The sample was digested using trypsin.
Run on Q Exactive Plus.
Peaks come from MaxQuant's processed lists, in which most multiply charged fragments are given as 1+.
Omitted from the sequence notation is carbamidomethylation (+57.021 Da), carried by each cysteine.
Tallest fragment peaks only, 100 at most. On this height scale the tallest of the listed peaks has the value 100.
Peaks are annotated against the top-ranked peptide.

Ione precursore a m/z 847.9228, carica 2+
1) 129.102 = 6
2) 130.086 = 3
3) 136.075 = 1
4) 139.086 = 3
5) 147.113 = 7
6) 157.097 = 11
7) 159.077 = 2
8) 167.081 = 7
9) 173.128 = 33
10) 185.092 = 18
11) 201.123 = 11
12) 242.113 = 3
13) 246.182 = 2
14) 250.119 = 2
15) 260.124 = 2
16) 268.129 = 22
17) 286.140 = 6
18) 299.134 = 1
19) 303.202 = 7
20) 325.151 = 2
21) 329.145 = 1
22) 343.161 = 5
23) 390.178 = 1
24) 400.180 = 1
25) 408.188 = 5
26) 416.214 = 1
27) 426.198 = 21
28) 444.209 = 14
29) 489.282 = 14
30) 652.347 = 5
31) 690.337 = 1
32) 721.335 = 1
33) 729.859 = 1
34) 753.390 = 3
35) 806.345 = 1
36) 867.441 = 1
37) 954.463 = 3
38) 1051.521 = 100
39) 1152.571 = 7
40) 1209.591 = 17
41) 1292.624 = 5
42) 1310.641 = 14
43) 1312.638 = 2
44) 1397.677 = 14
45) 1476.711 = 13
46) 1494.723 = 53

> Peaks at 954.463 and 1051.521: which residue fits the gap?
Observed 97.058, residue mass 97.053, matched to proline (P).

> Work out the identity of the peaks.
y1+ (147.113); y2+ (246.182); y3+ (303.202); y4+ (489.282); y5+ (652.347); y6+ (753.390); y7+ (867.441); y8+ (954.463); y9+ (1051.521); y10+ (1152.571); y11+ (1209.591); y12+ (1310.641); y13+ (1397.677); y14+ (1494.723); b2+ (201.123); y1-H2O+ (129.102); y1-NH3+ (130.086); y12-H2O+ (1292.624); y13-H2O++ (690.337); y14-H2O+ (1476.711); a2+ (173.128); int GV (157.097); int TG (159.077); int PS-H2O (167.081); int PS (185.092); int TGT-H2O (242.113); int TGT (260.124); int PST-H2O (268.129); int PST (286.140); int PSN (299.134); int PSTG (343.161); int TPSN (400.180); int PSTGT (444.209); immonium Y (136.075)

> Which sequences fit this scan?
TVPSTGTPSNTYWGVK
How sure: confident
Not ruled out: none

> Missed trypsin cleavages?
No site was missed.